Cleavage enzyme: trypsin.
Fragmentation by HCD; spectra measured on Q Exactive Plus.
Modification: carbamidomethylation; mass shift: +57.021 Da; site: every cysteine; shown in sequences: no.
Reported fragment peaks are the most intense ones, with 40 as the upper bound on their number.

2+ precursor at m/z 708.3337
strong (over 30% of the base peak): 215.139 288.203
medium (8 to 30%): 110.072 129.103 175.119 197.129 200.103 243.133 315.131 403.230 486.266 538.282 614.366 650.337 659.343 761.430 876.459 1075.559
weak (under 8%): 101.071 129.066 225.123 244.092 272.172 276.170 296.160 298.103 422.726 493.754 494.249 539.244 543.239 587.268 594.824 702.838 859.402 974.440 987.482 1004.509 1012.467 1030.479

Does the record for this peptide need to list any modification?
Yes, list phosphorylation on T8.

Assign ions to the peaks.
101.071 = imm. Q | 175.119 = y1 | 200.103 = int(AQ) | 215.139 = a2 | 225.123 = b2-H2O | 243.133 = b2 | 244.092 = int(QD) | 276.170 = int(FK) | 288.203 = y2 | 296.160 = b3-H2O | 315.131 = int(AQD) | 403.230 = y3 | 486.266 = y4-H3PO4 | 538.282 = y9-H3PO4 2+ | 539.244 = b5-H2O | 543.239 = y8-NH3 2+ | 587.268 = y9 2+ | 594.824 = y10-H3PO4 2+ | 614.366 = y5-H3PO4 | 659.343 = p-H3PO4 2+ | 761.430 = y6-H3PO4 | 859.402 = y6 | 876.459 = y7-H3PO4 | 974.440 = y7 | 1004.509 = y8-H3PO4 | 1030.479 = b9-H3PO4 | 1075.559 = y9-H3PO4

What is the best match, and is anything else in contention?
  EIAQDFKT[Phospho]DLR 99%